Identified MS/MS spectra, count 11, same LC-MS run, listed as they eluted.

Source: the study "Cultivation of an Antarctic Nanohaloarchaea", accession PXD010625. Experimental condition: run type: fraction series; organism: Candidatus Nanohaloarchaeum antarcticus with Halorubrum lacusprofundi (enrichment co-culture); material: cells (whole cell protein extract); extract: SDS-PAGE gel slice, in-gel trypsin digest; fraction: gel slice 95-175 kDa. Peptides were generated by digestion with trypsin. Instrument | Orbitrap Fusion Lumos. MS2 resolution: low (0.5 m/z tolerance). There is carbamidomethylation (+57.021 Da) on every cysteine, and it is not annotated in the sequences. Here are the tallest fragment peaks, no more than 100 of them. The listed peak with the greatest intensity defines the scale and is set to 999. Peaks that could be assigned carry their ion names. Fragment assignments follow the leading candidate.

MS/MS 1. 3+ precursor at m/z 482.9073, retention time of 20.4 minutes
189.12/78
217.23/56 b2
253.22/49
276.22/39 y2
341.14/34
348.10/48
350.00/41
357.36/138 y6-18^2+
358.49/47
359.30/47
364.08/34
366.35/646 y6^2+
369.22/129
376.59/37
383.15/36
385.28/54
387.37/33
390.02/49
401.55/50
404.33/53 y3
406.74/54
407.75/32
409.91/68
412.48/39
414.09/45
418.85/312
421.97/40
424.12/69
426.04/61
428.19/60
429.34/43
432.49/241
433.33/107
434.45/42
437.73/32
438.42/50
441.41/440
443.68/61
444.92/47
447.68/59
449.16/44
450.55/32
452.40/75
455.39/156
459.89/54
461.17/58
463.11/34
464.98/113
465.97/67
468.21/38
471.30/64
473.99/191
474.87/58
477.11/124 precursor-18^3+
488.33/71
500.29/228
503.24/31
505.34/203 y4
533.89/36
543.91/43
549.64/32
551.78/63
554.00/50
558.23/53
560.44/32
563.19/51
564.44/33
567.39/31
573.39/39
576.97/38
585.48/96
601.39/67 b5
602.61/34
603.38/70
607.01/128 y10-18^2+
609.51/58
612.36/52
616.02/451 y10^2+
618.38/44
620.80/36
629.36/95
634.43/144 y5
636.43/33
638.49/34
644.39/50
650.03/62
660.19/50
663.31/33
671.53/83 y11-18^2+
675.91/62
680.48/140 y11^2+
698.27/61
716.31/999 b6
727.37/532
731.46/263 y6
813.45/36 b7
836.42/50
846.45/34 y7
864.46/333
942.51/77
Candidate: SEDRLDPETKEK
Chance of being right: 99%
Measured neutral mass: 1445.700 Da

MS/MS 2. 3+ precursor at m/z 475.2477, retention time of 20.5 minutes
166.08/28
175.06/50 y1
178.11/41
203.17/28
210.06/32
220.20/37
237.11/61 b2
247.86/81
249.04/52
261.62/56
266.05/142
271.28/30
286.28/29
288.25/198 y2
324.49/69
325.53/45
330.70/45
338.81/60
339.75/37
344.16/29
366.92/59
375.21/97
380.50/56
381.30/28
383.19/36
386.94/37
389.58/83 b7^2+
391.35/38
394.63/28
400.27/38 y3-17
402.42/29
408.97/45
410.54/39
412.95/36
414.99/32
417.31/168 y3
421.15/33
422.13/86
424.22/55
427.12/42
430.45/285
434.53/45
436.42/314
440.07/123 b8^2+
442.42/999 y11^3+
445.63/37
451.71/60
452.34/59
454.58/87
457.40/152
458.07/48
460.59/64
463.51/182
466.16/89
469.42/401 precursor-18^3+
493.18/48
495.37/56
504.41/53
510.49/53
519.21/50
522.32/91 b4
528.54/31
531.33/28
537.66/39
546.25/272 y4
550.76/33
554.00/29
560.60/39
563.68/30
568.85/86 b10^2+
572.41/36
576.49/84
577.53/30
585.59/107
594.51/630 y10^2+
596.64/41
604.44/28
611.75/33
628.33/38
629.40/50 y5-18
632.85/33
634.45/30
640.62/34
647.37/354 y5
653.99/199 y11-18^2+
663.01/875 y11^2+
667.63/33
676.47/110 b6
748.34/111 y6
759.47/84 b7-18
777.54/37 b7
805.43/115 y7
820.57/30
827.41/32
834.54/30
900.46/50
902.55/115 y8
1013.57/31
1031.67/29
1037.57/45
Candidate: VHREPGTTEEIR
Chance of being right: 99%
Measured neutral mass: 1422.721 Da

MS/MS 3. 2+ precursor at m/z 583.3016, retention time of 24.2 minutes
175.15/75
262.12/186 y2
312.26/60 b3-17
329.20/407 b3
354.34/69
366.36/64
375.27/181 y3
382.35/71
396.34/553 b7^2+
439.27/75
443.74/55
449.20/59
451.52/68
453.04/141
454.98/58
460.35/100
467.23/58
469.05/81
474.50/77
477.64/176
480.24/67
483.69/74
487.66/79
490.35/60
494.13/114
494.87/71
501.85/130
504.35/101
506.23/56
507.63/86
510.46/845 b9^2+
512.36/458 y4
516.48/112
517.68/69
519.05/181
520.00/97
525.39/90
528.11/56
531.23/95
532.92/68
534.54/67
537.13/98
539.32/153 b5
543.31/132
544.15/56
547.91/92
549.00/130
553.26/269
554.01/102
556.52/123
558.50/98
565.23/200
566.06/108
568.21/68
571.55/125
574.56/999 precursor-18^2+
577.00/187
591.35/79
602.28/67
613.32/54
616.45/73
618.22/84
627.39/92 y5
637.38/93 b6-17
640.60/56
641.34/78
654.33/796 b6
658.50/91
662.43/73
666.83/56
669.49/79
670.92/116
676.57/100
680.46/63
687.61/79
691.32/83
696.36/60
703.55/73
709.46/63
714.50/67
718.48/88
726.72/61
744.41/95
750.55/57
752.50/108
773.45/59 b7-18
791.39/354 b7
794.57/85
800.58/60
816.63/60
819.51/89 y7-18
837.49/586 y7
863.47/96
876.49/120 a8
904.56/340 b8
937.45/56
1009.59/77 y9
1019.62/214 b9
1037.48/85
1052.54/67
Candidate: RGDPLDHLDK
Chance of being right: 99%
Measured neutral mass: 1164.589 Da

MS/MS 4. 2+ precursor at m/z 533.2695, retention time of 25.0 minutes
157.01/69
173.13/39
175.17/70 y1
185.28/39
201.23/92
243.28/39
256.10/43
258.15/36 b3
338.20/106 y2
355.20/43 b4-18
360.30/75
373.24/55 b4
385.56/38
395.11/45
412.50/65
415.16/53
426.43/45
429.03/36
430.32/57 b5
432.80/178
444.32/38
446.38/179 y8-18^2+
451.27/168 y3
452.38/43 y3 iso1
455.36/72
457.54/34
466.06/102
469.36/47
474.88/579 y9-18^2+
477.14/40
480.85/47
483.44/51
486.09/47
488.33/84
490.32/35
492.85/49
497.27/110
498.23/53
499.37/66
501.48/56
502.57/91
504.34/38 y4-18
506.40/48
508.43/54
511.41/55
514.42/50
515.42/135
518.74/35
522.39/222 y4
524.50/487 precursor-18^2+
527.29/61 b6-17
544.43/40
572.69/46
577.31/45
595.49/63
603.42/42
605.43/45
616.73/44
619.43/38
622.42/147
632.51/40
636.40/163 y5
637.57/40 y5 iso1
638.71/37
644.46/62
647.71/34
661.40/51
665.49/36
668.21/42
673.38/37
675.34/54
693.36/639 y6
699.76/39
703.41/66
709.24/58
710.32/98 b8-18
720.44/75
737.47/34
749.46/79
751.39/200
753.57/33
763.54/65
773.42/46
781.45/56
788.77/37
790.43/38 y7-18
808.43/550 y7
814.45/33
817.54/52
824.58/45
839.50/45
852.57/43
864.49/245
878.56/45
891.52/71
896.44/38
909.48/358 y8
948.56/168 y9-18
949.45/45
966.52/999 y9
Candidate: VGTDGNALYR
Chance of being right: 99%
Measured neutral mass: 1064.524 Da

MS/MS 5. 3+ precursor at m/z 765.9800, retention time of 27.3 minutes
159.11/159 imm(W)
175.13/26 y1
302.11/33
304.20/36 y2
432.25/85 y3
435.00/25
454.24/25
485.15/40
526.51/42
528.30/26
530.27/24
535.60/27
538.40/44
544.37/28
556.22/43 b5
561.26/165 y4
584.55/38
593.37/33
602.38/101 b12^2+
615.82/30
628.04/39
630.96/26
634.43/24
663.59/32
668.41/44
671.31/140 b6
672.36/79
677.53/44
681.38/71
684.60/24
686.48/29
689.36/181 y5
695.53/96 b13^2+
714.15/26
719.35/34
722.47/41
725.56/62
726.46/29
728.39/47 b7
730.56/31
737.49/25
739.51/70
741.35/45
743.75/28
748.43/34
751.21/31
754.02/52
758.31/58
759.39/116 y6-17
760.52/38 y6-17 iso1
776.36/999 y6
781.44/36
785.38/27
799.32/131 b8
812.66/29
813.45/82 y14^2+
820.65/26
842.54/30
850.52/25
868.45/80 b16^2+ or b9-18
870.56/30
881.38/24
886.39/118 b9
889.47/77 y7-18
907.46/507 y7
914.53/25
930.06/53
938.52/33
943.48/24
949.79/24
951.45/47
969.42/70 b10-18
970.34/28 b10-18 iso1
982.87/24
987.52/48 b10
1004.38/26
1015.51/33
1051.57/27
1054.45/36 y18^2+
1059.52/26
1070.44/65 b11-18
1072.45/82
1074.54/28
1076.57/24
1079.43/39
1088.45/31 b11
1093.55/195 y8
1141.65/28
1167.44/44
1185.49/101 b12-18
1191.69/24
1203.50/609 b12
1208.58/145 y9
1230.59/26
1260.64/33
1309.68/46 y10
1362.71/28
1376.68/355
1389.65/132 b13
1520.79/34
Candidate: MGETHDGASTTDWMSQEQER
Chance of being right: 99%
Measured neutral mass: 2294.918 Da

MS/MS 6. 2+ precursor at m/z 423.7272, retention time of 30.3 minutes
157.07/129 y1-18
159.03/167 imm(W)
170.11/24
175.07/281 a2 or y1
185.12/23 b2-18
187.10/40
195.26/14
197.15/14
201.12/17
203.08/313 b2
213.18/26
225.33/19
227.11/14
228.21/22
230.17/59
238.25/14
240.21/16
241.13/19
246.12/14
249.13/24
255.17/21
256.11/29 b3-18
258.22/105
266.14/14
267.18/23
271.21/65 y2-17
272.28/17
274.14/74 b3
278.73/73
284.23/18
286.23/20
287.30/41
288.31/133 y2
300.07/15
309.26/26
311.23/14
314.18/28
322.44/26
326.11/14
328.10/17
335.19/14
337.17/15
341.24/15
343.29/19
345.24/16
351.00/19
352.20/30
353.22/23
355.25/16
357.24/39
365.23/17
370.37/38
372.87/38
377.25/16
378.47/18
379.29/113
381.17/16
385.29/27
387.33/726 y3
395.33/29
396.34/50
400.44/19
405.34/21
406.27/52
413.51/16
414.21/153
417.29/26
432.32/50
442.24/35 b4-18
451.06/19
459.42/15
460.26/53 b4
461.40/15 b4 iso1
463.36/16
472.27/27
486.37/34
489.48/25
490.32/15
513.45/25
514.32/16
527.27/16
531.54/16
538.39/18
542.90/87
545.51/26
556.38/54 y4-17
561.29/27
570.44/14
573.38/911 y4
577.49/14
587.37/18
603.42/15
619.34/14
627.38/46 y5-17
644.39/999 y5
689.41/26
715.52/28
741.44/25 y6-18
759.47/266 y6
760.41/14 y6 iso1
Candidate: SDAWVIR
Chance of being right: 99%
Measured neutral mass: 845.440 Da

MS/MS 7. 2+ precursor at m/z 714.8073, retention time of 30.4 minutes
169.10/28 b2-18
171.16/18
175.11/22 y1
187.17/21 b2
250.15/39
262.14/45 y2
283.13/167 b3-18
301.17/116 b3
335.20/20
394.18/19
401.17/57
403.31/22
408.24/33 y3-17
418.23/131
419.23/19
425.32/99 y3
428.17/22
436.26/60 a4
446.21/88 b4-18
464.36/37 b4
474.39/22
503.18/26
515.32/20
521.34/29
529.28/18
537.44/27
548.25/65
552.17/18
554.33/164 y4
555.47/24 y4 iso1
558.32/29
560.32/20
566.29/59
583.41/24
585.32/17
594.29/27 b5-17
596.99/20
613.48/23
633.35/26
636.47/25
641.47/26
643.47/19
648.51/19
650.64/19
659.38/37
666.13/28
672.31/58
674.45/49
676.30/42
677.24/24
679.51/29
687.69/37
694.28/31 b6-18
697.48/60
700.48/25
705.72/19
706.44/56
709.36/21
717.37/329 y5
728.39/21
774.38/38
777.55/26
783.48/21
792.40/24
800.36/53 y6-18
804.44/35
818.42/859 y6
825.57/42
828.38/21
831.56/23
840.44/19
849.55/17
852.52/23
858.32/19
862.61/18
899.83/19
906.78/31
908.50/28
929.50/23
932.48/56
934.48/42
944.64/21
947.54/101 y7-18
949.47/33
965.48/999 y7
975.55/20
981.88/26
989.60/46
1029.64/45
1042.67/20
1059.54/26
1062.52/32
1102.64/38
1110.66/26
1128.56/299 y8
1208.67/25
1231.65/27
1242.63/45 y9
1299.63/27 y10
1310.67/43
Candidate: EGNYFTYEYSR
Chance of being right: 99%
Measured neutral mass: 1427.600 Da

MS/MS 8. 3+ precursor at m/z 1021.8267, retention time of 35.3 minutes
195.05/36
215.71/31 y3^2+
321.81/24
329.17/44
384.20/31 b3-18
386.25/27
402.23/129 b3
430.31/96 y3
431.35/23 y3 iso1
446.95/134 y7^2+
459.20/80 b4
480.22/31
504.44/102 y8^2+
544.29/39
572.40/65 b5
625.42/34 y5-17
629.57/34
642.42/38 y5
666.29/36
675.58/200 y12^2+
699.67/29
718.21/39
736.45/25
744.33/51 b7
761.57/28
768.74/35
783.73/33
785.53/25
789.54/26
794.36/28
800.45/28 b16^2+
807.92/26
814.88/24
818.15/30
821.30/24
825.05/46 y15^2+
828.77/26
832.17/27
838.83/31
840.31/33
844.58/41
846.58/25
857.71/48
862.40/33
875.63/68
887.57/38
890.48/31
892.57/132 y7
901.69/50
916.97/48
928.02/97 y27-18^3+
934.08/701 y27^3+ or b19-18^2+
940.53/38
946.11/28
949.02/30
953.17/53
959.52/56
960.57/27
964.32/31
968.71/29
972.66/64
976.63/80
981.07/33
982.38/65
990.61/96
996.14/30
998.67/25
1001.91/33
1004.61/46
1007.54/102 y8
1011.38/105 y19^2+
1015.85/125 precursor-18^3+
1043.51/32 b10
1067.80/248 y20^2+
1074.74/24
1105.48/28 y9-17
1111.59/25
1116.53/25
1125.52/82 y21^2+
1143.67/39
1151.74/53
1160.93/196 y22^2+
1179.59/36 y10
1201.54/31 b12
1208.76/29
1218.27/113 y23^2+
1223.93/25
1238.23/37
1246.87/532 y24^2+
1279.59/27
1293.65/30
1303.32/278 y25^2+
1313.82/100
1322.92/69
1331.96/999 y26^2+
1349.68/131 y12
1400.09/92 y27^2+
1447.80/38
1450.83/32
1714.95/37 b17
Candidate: TYHGIGDADITGLTLADAVGDDSYPDVRR
Chance of being right: 99%
Measured neutral mass: 3062.458 Da

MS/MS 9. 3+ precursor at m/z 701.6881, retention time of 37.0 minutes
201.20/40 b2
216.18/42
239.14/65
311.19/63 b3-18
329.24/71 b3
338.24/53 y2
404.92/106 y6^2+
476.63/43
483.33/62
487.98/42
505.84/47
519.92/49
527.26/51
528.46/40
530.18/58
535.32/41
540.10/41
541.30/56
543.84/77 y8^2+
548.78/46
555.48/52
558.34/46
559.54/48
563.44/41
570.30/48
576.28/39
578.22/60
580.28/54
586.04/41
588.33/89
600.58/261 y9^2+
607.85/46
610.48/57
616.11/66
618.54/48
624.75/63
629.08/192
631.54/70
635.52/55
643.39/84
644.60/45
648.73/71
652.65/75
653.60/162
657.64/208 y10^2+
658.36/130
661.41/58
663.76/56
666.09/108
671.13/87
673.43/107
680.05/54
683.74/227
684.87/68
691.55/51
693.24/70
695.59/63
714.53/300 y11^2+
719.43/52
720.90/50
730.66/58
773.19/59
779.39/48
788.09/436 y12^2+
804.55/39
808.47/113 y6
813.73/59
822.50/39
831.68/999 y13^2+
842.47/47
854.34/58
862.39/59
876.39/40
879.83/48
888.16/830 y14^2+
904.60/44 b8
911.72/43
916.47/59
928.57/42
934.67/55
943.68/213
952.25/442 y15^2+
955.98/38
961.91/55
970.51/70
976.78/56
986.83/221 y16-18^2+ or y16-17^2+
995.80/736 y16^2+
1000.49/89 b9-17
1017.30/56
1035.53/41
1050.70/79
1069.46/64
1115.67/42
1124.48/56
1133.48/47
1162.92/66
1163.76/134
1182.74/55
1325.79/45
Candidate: ISQLSFLDLYDQGREYR
Chance of being right: 99%
Measured neutral mass: 2102.042 Da

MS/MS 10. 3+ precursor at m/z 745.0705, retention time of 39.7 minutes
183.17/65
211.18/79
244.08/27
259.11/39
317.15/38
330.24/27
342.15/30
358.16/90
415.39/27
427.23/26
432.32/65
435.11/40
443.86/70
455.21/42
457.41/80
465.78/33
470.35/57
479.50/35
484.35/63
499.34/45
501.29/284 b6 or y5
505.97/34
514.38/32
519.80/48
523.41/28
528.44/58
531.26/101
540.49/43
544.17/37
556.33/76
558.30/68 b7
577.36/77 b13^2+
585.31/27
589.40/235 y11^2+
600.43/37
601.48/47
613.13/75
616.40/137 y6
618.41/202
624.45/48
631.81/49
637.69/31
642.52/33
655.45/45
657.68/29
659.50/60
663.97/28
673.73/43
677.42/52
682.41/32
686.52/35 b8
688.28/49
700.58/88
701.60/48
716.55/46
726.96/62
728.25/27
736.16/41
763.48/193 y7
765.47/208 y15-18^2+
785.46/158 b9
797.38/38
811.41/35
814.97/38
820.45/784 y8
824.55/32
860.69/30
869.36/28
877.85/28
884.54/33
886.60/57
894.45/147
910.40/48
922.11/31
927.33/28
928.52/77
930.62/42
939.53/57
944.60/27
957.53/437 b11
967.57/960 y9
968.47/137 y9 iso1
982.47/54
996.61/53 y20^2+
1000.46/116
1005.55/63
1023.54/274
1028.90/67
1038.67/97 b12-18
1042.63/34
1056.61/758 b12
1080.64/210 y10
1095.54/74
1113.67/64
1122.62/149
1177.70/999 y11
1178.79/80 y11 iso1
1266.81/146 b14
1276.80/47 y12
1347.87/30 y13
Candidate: GALDSGGKVTAVPLFGFDGLVGR
Chance of being right: 99%
Measured neutral mass: 2232.190 Da

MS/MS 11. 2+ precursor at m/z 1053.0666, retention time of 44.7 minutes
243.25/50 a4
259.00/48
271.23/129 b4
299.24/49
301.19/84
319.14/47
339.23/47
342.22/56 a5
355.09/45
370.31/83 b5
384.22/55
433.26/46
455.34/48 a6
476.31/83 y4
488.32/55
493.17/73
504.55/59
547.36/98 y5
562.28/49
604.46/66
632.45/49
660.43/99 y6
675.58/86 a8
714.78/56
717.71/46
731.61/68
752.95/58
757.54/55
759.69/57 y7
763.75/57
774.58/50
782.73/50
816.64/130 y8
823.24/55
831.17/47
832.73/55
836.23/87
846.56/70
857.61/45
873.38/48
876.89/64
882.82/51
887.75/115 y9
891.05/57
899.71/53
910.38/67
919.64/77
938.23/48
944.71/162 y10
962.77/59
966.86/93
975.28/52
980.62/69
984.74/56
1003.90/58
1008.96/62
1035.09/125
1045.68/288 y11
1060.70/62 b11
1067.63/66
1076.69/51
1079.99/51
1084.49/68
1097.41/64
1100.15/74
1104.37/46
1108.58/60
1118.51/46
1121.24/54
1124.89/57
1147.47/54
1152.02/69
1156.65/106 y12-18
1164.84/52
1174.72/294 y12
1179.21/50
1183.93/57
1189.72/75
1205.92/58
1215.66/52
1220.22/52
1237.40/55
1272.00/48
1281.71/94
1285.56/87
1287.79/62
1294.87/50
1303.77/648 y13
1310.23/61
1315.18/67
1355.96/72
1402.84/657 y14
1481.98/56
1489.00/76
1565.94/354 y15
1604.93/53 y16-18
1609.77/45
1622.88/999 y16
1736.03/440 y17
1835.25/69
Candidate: AAGAVLGYVEETGAGVLASITR
Chance of being right: 99%
Measured neutral mass: 2104.119 Da